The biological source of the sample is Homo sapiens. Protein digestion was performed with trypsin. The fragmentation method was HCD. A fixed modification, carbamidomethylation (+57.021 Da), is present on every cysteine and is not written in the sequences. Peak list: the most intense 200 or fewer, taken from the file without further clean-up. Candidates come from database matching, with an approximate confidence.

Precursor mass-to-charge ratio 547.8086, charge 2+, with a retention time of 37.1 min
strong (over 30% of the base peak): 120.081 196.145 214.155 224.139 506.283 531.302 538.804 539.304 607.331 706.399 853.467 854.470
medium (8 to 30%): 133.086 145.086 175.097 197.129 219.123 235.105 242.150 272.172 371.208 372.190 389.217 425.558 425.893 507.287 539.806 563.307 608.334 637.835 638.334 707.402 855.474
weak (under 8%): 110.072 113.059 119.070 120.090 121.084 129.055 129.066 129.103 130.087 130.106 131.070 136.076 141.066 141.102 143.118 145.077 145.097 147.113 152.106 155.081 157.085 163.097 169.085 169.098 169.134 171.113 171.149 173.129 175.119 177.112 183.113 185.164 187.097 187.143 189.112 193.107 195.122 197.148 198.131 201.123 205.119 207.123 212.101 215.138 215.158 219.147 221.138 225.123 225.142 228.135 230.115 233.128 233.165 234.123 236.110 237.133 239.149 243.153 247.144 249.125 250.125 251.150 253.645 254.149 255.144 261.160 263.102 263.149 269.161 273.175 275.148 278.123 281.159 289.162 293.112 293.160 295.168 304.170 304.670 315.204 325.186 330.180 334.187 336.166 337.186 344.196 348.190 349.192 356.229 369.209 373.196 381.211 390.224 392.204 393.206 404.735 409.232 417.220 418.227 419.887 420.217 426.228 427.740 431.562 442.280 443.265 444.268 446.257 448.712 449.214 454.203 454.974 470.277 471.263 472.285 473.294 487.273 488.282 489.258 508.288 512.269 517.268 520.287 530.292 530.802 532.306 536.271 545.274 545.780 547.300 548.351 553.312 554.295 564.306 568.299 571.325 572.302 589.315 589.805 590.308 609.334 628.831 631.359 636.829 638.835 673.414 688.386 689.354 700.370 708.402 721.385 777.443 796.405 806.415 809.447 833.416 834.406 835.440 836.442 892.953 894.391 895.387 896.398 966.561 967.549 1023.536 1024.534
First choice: QLFVTPHPR (0.99)
Molecular formula: C51H79N15O12
Matched intensity: 64%
Protein match: Protein FAN (NSMAF, Q92636)
Neutral mass: 1093.603 Da
Order not fixed by the main ion series: Q1-L2
Peak identities:
y7+ 853.467
y4+ 506.283
y5+ 607.331
y6+ 706.399
immonium F 120.081
y7+ iso1 854.470
a2+ 214.155
p-H2O++ 538.804
p-H2O++ iso1 539.304
b2-H2O+ 224.139
y2+ 272.172
y5+ iso1 608.334
y6+ iso1 707.402
y4+ iso1 507.287
b3-NH3+ 372.190
b2+ 242.150
b3+ 389.217
y7+ iso2 855.474
b3-H2O+ 371.208
p-H2O++ iso2 539.806
b5-NH3+ 572.302
y2-NH3+ 255.144
internal FV-CO 219.147
y1+ 175.119
y3+ 409.232
internal VT 201.123
internal FVT 348.190
immonium F iso1 121.084
immonium H 110.072
b2-NH3+ 225.123
internal VT-CO 173.129
y4++ 253.645
y4-NH3+ 489.258
y6+ iso2 708.402
y5+ iso2 609.334
y4+ iso2 508.288
internal FV 247.144
y5++ 304.170
y5-H2O+ 589.315
b3+ iso1 390.224
b3-NH3+ iso1 373.196
y7-NH3+ 836.442
internal LF-CO 233.165
b2+ iso1 243.153
b2-H2O+ iso1 225.142
b4-NH3+ 471.263
internal LF 261.160
y6-H2O+ 688.386
internal VT-H2O 183.113
y2+ iso1 273.175
b4-H2O+ 470.277
a2+ iso1 215.158
internal TPH 336.166
y4++ iso1 254.149
y5++ iso1 304.670
internal FVT-H2O 330.180
internal FVT iso1 349.192
y3-NH3+ 392.204
b5-H2O+ 571.325
b7-NH3+ 806.415
y5-H2O++ 295.168